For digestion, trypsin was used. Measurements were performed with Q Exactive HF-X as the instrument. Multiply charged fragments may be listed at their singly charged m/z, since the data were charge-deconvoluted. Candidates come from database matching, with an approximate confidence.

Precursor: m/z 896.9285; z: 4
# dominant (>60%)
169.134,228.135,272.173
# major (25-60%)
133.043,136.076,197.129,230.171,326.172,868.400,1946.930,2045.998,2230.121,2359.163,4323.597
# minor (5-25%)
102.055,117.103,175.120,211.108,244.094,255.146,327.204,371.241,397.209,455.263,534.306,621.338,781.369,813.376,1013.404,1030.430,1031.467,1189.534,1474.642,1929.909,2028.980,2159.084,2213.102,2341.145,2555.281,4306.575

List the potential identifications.
VQVQDNEGC(cam)PVEALVK(tmt)DNGNGTYSC(cam)SYVPR (99%)

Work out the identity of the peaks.
PV-CO internal (169.13), b2 (228.14), y2 (272.17), whole tag (230.17), PVE internal (326.17), PV internal (197.13), y16 (2046.00), imm(C(cam)) (133.04), y19 (2359.16), y7 (868.40), y15 (1946.93), y18 (2230.12), imm(Y) (136.08), y2-NH3 (255.15), b3 (327.20), PVEA internal (397.21), b2-NH3 (211.11), y8 (1031.47), y17 (2159.08), y1 (175.12), y19-H2O (2341.15), y21 (2555.28), y5 (621.34), b7 (813.38), y3 (371.24), QD internal (244.09), y6 (781.37), y13 (1474.64), y10 (1189.53), imm(E) (102.06), y4 (534.31), y16-NH3 (2028.98), b9 (1030.43), y18-NH3 (2213.10), b9-NH3 (1013.40), b4 (455.26), y15-NH3 (1929.91)